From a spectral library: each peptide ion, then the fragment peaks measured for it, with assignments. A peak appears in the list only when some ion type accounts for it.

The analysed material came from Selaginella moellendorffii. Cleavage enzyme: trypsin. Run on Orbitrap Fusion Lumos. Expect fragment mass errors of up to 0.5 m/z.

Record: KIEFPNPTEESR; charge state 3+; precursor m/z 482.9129
<peaks>
	359.80 31 "y6^2"
	371.31 5 "b3"
	391.33 9 "y3"
	464.48 34 "b8^2"
	477.07 100 "precursor-18^3"
	518.32 11 "b4"
	520.42 19 "y4"
	615.43 6 "b5"
	718.54 12 "y6"
	729.57 21 "b6"
	730.47 13 "b6 M+1"
</peaks>
Match probability: 98%